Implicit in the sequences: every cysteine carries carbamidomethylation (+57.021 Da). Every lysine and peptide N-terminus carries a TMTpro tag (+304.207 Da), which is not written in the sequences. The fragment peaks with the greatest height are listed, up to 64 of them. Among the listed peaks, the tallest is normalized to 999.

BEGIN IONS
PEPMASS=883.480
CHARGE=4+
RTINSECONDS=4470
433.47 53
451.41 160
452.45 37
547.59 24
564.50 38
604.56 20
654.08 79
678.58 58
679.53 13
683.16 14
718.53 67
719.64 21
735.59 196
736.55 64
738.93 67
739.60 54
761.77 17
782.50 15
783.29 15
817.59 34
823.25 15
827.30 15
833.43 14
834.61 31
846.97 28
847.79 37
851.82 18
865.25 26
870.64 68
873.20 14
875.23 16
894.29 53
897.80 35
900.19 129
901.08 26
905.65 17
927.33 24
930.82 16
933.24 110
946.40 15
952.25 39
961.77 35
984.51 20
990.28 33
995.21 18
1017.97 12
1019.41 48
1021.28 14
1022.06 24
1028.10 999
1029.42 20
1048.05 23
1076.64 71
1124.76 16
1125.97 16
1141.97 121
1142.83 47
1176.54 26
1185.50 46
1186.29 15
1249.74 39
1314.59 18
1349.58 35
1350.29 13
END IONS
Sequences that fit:
  QKPMNVGLSETQN(+0.98)GGMSQEAVGNIK	likely
  QKPMNVGLSETQ(+0.98)NGGMSQEAVGNIK	unlikely
Too few site-determining ions to place the modification firmly.
Protein: ATP-dependent RNA helicase DDX18 (DDX18, Q9NVP1)
Protein positions: 58-82
Species: Homo sapiens
Observed mass: 3529.891 Da
Matched peaks for the leading candidate:
m/z 451.41: y_1
m/z 452.45: y_1 isotope
m/z 564.50: y_2
m/z 604.56: b_5^2
m/z 654.08: b_6^2
m/z 678.58: y_3
m/z 679.53: y_3 isotope
m/z 718.53: y_4-NH3
m/z 735.59: y_4
m/z 736.55: y_4 isotope
m/z 817.59: y_5-NH3
m/z 834.61: y_5
m/z 897.80: b_11^2
m/z 961.77: b_12^2
m/z 1028.10: y_17^2
m/z 1141.97: b_16^2

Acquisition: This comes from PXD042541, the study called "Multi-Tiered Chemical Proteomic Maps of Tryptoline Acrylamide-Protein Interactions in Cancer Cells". Organism: Homo sapiens. Conditions of this sample: strain: Ramos; material: cells. The protein sample was treated with trypsin for digestion. How were the ions fragmented? By CID. Fragment m/z values are accurate only to about 0.5.